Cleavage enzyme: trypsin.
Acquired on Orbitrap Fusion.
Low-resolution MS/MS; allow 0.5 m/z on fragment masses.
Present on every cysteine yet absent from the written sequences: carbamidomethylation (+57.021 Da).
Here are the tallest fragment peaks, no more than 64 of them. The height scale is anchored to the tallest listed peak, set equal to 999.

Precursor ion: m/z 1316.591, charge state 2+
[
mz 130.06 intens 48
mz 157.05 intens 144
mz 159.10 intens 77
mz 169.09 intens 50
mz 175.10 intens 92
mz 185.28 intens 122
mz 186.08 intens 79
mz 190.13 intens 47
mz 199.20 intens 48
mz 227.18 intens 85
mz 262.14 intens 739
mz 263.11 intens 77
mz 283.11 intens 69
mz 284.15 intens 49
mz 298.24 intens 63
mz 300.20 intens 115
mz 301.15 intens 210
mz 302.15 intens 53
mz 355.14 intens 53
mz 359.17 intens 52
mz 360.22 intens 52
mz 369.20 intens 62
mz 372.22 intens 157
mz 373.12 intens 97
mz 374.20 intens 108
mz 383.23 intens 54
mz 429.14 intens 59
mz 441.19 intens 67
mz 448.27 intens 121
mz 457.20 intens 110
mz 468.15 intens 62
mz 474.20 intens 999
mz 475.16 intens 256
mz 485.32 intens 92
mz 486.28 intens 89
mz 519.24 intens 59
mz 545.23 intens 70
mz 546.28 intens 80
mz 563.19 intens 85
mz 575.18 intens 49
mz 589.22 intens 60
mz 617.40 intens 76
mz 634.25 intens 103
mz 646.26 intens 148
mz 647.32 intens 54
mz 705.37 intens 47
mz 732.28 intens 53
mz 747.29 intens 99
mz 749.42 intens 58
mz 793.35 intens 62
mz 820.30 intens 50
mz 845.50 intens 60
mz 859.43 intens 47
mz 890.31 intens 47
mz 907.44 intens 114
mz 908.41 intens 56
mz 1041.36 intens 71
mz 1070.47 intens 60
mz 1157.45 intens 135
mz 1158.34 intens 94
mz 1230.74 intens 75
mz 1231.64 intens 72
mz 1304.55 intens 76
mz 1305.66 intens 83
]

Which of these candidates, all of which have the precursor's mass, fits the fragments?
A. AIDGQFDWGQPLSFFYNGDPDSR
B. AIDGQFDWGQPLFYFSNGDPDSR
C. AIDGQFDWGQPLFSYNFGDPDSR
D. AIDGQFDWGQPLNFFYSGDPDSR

C fits best.

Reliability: almost certain
Peak identities:
mz,ion
175.10,y1
262.14,y2
474.20,y4
589.22,y5
646.26,y6
793.35,y7
907.44,y8
1070.47,y9
1157.45,y10
1304.55,y11
185.28,b2
300.20,b3
485.32,b5
747.29,b7
359.17,y3-H2O
890.31,y8-NH3
283.11,b3-NH3
468.15,b5-NH3
157.05,y1-H2O or a2
457.20,a5 or y4-NH3
159.10,imm. W
475.16,y4 iso1
647.32,y6 iso1
908.41,y8 iso1
1158.34,y10 iso1